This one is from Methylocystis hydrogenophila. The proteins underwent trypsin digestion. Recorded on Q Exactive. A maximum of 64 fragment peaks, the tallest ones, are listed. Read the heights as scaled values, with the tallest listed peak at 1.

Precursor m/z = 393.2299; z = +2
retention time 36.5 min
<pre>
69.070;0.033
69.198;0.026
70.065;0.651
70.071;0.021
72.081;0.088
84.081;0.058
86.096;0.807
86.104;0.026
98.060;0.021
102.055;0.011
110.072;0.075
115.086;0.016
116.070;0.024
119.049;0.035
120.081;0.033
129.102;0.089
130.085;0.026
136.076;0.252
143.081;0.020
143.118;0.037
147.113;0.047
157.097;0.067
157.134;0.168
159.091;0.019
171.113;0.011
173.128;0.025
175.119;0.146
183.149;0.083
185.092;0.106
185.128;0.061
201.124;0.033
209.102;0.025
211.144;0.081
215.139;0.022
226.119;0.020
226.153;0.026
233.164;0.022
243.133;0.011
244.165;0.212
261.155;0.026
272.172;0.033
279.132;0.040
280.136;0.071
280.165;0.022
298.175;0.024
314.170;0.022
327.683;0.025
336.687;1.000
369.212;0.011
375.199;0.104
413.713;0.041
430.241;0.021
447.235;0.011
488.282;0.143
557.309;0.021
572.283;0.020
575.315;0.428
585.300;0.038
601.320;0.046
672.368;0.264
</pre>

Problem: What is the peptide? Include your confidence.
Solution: IPSLAER
Probability: 95%

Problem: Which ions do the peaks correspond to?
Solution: [(70.065, "Imm-P"), (86.096, "Imm-L/I"), (102.055, "Imm-E"), (157.097, "int PS-28"), (157.134, "int LA-28"), (173.128, "int SL-28"), (175.119, "y1"), (183.149, "a2"), (185.092, "int PS"), (185.128, "int LA"), (201.124, "int SL"), (211.144, "b2"), (280.165, "b3-18"), (298.175, "b3"), (314.170, "int LAE"), (327.683, "y6-18^2"), (336.687, "y6^2"), (369.212, "int PSLA"), (375.199, "y3"), (488.282, "y4"), (557.309, "y5-18"), (575.315, "y5"), (672.368, "y6")]

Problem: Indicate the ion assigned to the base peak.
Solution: The peak at m/z 336.687 is y6^2: the last 6 residues (PSLAER), charge 2+.

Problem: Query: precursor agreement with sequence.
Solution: From the calculated m/z, 393.2294, an error of +1.2 ppm follows.